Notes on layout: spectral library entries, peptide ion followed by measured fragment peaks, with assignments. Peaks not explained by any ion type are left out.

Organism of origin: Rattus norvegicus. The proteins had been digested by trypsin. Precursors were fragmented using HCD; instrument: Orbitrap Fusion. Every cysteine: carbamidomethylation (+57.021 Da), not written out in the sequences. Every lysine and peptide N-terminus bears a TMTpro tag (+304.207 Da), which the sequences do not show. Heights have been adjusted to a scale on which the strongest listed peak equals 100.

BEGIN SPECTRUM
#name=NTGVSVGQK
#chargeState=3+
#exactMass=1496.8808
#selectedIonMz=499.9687
157.098 / 2 = internal-GV; 159.113 / 35 = internal-VS-28; 169.097 / 6 = internal-VS-18; 186.088 / 6 = internal-GQ; 187.108 / 14 = internal-VS; 226.119 / 6 = internal-GVS-18; 226.164 / 5 = y1(2+); 244.130 / 4 = internal-GVS
281.680 / 10 = y2-17(2+); 305.215 / 20 = whole tag; 391.264 / 2 = a1; 419.258 / 32 = b1; 451.321 / 67 = y1; 492.311 / 2 = a2; 502.295 / 6 = b2-18; 520.306 / 19 = b2
549.332 / 5 = a3; 559.316 / 6 = b3-18; 560.300 / 2 = b3-17; 561.368 / 2 = y2-18; 562.353 / 12 = y2-17; 577.328 / 100 = b3; 579.379 / 8 = y2; 619.374 / 10 = y3-17
636.401 / 41 = y3; 648.401 / 17 = a4; 676.396 / 27 = b4; 735.432 / 4 = a5; 735.468 / 2 = y4; 745.417 / 40 = b5-18; 763.428 / 21 = b5
END SPECTRUM
Conf.: very high, 99%

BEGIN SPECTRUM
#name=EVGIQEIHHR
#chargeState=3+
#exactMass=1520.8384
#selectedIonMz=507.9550
143.118 / 4 = internal-GI-28; 158.093 / 5 = y1-17; 171.113 / 2 = internal-GI; 175.119 / 48 = y1; 225.122 / 10 = y3(2+); 240.098 / 4 = internal-QE-18; 242.150 / 2 = internal-IQ; 251.150 / 4 = internal-IH
258.109 / 6 = internal-QE; 275.126 / 11 = internal-HH; 294.168 / 4 = y2-18; 295.152 / 12 = y2-17; 305.215 / 8 = whole tag; 312.178 / 26 = y2; 362.182 / 2 = internal-EIH-18; 371.193 / 4 = internal-IQE
380.193 / 5 = internal-EIH; 401.210 / 4 = y6-18(2+); 406.263 / 9 = a1; 432.211 / 7 = y3-17; 434.258 / 60 = b1; 449.237 / 30 = y3; 505.331 / 4 = a2; 533.327 / 26 = b2
562.322 / 21 = y4; 562.348 / 2 = a3; 572.337 / 1 = b3-18; 590.348 / 100 = b3; 673.354 / 2 = y5-18; 675.437 / 8 = a4; 691.364 / 19 = y5; 703.432 / 18 = b4
801.412 / 2 = y6-18; 802.397 / 10 = y6-17; 819.423 / 13 = y6; 831.489 / 4 = b5; 960.535 / 5 = b6; 989.528 / 6 = y8; 1088.598 / 2 = y9
END SPECTRUM
Conf.: very high, 99%

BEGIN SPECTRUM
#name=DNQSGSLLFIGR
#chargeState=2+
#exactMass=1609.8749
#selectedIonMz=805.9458
120.081 / 13 = immonium F; 158.092 / 13 = y1-17; 175.119 / 26 = y1; 215.114 / 9 = y2-17; 232.140 / 14 = y2; 233.165 / 11 = internal-LF-28; 243.109 / 4 = internal-NQ; 261.160 / 7 = internal-LF
305.214 / 9 = whole tag; 328.198 / 7 = y3-17; 345.224 / 12 = y3; 420.241 / 35 = b1; 475.267 / 5 = y4-17; 492.293 / 16 = y4; 506.290 / 5 = a2; 534.284 / 11 = b2
605.377 / 10 = y5; 634.348 / 5 = a3; 662.343 / 13 = b3; 718.462 / 7 = y6; 749.375 / 5 = b4; 862.514 / 13 = y8; 865.433 / 4 = a6; 875.417 / 21 = b6-18
893.428 / 25 = b6; 949.547 / 17 = y9; 978.516 / 4 = a7; 988.502 / 9 = b7-18; 1006.512 / 16 = b7; 1060.578 / 5 = y10-17; 1077.605 / 7 = y10; 1119.596 / 14 = b8
1173.638 / 6 = y11-18; 1174.622 / 13 = y11-17; 1191.647 / 100 = y11; 1266.662 / 5 = b9
END SPECTRUM
Conf.: very high, 99%

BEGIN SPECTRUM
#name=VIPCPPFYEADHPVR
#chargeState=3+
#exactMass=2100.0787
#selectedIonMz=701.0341
120.081 / 10 = immonium F; 136.076 / 6 = immonium Y; 175.119 / 20 = y1; 197.128 / 3 = internal-PV; 217.133 / 13 = internal-PF-28; 230.096 / 9 = internal-PC-28; 235.119 / 4 = internal-HP; 245.128 / 6 = internal-PF
258.090 / 5 = internal-PC; 305.214 / 21 = whole tag; 342.181 / 5 = internal-PPF; 371.240 / 13 = y3; 376.287 / 16 = a1; 404.282 / 73 = b1; 489.372 / 6 = a2; 508.299 / 61 = y4
517.367 / 100 = b2; 694.362 / 7 = y6; 746.455 / 7 = a4; 774.450 / 22 = b4; 823.406 / 6 = y7; 986.469 / 9 = y8; 1133.537 / 7 = y9; 1230.589 / 9 = y10
1327.647 / 4 = y11
END SPECTRUM
Conf.: very high, 99%